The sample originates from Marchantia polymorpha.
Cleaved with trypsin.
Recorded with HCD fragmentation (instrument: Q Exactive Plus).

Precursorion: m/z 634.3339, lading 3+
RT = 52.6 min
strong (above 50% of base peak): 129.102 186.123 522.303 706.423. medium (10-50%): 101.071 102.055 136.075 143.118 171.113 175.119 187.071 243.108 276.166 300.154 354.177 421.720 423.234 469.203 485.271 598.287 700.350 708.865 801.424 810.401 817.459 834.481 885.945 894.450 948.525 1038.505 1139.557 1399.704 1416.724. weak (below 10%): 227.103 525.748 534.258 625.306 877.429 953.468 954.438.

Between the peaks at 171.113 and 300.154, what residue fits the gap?
That is a gap of 129.041, so it matches glutamate (E) (residue mass 129.043).

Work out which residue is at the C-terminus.
Arginine, written R.

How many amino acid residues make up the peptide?
17 residues.

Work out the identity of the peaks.
175.119: y1
276.166: y2
423.234: y3
522.303: y4
706.423: y6
834.481: y7
948.525: y8
1416.724: y12
708.865: y12^2
801.424: y14^2
894.450: y16^2
171.113: b2
300.154: b3
485.271: b5
953.468: b9
534.258: b10^2
598.287: b11^2
817.459: y7-NH3
1399.704: y12-NH3
700.350: y12-NH3^2
885.945: y16-NH3^2
525.748: b10-NH3^2
143.118: a2
186.123: int GK
187.071: int GE
227.103: int PE
243.108: int NQ
469.203: int PENQ
101.071: Q immonium
102.055: E immonium

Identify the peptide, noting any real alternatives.
1) LGEGKPENQNQAIVFTR [near certain, 99%]

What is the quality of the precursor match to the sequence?
Since the calculated m/z is 634.3340, the error works out to -0.2 ppm.

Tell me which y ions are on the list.
y1, y2, y3, y4, y6, y7, y8, y12, y14 and y16.

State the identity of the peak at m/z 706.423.
The ion y6 gives the peak at m/z 706.423; it corresponds to the last 6 residues (AIVFTR), charge 1+.